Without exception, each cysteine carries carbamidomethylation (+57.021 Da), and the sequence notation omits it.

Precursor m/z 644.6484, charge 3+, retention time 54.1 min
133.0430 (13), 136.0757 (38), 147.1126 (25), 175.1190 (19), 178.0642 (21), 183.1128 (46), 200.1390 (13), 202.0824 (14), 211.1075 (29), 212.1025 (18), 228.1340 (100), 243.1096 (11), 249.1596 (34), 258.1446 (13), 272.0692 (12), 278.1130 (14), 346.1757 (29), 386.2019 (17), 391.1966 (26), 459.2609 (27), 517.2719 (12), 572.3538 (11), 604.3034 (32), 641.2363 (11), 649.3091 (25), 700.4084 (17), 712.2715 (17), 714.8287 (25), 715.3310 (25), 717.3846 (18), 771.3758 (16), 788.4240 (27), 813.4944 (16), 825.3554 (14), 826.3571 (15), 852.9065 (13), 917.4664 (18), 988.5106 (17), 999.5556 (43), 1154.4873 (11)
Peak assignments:
y1 +K 147.11
y4 +NQQ 517.27
y5 +S 604.30
y6 +L 717.38
y7 +A 788.42
y8 +E 917.47
y9 +A 988.51
y12++ +GDH 649.31
y13++ +M 714.83
y14++ +I 771.38
y15++ +Y 852.91
b2 +LN 228.13
b3 +Y 391.20
y2-NH3 258.14
y3-NH3 386.20
b2-NH3 211.11
a2 200.14
int SN 202.08
int NQ 243.11
int NY 278.11
imm. Y 136.08
y13++ isotope 715.33
What it could be:
1. LNYIMGDHAEALSNQQK | 0.99
Modified residues: none
Molecular formula: C82H130N24O28S
Calculated mass: 1930.9207 Da
Bonds covered: 11 of 16
Source protein: Clustered mitochondria protein homolog (cluha, A0A8C4E7M5)
Protein positions: 1141-1157
Precursor neutral mass: 1930.923 Da
Stretches of unproven order: L1-N2, G6-H8, N14-Q16

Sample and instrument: Sample species: Dicentrarchus labrax. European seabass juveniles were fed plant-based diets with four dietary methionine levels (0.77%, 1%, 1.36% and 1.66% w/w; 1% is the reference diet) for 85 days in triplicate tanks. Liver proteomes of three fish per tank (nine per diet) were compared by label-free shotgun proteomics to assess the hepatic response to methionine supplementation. Sample conditions: material: liver; time: 85 days of feeding. The digest was prepared with trypsin. Which instrument? Q Exactive.